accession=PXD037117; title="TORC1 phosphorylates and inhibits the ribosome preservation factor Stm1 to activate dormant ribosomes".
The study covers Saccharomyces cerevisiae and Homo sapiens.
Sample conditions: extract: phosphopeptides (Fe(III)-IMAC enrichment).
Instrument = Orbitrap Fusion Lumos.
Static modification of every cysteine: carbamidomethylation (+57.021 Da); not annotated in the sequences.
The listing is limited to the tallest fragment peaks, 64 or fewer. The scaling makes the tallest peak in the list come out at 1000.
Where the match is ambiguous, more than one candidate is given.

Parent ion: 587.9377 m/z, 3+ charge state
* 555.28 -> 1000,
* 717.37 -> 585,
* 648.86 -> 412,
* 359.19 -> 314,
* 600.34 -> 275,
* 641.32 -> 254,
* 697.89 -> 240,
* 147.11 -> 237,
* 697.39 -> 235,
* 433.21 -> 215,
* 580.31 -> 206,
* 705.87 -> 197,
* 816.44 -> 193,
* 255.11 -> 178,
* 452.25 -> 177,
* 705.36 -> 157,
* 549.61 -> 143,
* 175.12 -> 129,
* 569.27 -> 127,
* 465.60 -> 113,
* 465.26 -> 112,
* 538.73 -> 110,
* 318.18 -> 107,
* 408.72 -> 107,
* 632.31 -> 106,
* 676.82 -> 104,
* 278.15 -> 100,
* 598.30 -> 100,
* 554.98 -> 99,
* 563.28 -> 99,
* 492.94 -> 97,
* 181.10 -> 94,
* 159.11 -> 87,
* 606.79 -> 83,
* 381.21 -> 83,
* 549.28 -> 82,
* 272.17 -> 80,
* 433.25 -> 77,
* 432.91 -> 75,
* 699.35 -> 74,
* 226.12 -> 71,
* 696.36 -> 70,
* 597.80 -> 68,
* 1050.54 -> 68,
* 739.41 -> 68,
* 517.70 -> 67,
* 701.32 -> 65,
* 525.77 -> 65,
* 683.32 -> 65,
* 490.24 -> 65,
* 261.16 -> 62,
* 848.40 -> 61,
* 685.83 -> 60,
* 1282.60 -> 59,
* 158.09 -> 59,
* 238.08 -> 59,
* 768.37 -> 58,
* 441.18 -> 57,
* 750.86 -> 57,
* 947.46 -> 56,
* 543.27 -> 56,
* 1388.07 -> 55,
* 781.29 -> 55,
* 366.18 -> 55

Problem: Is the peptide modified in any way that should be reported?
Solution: Yes, the peptide is modified: phosphorylation on S1.

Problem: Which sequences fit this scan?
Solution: S[Phospho]ANKSGSSFVHQASFK
Est. probability: 0.95

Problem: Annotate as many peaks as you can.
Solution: y1 147.11 | b3-H3PO4 255.11 | y6^2+ 359.19 | y3 381.21 | y7^2+ 408.72 | y4 452.25 | y9^2+ 525.77 | precursor-H3PO4^3+ 555.28 | y5-NH3 563.28 | y5 580.31 | y11^2+ 597.80 | y11^2+ isotope 598.30 | b12-H3PO4^2+ 606.79 | y12-H2O^2+ 632.31 | y12^2+ 641.32 | b14-H3PO4^2+ 685.83 | y13-H2O^2+ 696.36 | y6-H2O 699.35 | b8-H3PO4 701.32 | y13^2+ 705.36 | y13^2+ isotope 705.87 | y6 717.37 | b8-H2O 781.29 | y7 816.44 | b9-H3PO4 848.40 | b10-H3PO4 947.46 | y9 1050.54